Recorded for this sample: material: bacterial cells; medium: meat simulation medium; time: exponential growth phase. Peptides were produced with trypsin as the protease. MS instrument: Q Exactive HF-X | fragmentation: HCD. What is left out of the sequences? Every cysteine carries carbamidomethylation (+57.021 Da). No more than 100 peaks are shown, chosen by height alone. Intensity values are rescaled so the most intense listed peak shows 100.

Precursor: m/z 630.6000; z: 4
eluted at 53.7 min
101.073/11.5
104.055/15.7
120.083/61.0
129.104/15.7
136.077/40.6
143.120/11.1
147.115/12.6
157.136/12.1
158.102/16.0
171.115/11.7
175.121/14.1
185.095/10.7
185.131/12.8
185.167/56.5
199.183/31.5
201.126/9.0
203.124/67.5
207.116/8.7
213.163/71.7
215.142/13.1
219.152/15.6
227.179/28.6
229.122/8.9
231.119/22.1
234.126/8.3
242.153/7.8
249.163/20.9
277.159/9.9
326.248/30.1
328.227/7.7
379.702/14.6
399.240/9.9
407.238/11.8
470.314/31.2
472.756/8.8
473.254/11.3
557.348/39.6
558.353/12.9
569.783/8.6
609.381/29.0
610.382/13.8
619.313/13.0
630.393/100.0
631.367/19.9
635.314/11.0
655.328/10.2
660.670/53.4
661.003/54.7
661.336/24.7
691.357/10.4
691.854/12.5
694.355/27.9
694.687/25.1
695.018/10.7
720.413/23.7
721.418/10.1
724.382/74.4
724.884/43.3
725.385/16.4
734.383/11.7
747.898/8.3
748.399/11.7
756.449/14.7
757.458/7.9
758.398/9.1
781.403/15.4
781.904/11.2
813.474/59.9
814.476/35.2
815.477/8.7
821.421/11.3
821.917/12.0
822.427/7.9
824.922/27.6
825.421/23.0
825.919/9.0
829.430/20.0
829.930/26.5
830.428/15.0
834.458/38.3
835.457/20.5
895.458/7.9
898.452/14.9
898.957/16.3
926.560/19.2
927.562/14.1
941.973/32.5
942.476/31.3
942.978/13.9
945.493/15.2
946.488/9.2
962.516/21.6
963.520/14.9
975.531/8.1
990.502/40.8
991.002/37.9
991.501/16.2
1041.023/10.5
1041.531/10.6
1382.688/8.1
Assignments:
175.121  y(1) +R
473.254  y(4) +PNS
758.398  y(6) +ER
379.702  y(6)^2
569.783  y(9)^2 +QHD
619.313  y(10)^2 +V
724.382  y(12)^2 +PL
781.403  y(13)^2 +N
824.922  y(14)^2 +S
898.452  y(15)^2 +F
941.973  y(16)^2 +S
990.502  y(17)^2 +P
660.670  y(17)^3
1041.023  y(18)^2 +T
694.355  y(18)^3
213.163  b(2) +VL
326.248  b(3) +L
185.167  a(2)
328.227  LIT internal
101.073  imm(Q)
120.083  imm(F)
661.003  y(17)^3+i
661.336  y(17)^3+2i
694.687  y(18)^3+i
695.018  y(18)^3+2i
724.884  y(12)^2+i
725.385  y(12)^2+2i
781.904  y(13)^2+i
825.421  y(14)^2+i
825.919  y(14)^2+2i
898.957  y(15)^2+i
942.476  y(16)^2+i
942.978  y(16)^2+2i
991.002  y(17)^2+i
991.501  y(17)^2+2i
1041.531  y(18)^2+i
Proposed sequence: VLLITPSFSNPLVQHDERPNSR
Chance of being right: 0.99
Close rivals: none in contention
Formula: C111H179N33O34; Mass error: +16.5 ppm; Cleavages seen: 14 of 21; Source protein: GDSL-type esterase/lipase family protein (RAK27_09935, A0AAW9JQN1); Location: 103-124; Precursor neutral mass: 2518.371 Da; Order not fixed by the main ion series: V1-L2, P11-L12, Q14-D16, E17-R18, P19-S21
Likely co-fragmented peptide: RLEPIFGIQNYSPVVR, 3+, precursor 630.03. Ions: b(3) 399.240, y(4) 470.314, y(5) 557.348, b(5) 609.381, y(6) 720.413, b(6) 756.449, b(7) 813.474, y(7) 834.458, b(8) 926.560, y(8) 962.516